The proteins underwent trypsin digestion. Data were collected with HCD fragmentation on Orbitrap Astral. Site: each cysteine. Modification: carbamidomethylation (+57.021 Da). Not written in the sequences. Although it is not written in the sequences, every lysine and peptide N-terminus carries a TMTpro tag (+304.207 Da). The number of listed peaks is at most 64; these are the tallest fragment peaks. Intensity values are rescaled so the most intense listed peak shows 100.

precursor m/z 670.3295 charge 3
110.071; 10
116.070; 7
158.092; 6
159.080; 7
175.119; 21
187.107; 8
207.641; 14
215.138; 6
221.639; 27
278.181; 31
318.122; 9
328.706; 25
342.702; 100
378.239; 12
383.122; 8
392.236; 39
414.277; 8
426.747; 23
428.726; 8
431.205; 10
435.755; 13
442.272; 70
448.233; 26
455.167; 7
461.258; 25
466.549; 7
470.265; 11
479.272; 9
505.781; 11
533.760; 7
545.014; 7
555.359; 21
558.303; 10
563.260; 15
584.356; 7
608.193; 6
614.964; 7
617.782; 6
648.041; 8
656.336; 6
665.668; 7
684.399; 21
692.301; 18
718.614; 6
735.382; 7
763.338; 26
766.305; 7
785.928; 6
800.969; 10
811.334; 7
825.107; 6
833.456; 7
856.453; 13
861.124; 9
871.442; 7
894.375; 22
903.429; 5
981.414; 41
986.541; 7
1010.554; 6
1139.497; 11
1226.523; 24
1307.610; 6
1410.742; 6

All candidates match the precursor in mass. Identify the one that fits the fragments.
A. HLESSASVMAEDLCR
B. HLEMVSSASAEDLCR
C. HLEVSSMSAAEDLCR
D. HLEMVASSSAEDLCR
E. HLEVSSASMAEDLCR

E, that is, HLEVSSASMAEDLCR. Count of matched b and y ions: 13 for A, 11 for B, 16 for C, 11 for D and 19 for E.

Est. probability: 0.99
Fragment matches: 342.702 -> b3^2; 442.272 -> b1; 981.414 -> y8; 392.236 -> b4^2; 278.181 -> b2^2; 221.639 -> b1^2; 448.233 -> y3; 763.338 -> y6; 1226.523 -> y11; 426.747 -> b5-18^2; 894.375 -> y7; 684.399 -> b3; 175.119 -> y1; 555.359 -> b2; 692.301 -> y5; 563.260 -> y4; 435.755 -> b5^2; 470.265 -> b6-18^2; 1139.497 -> y10; 505.781 -> b7-18^2; 558.303 -> b8^2; 431.205 -> y3-17; 110.071 -> imm. H; 479.272 -> b6^2; 318.122 -> y2-17; 187.107 -> int. VS; 414.277 -> a1; 158.092 -> y1-17; 1010.554 -> b7-18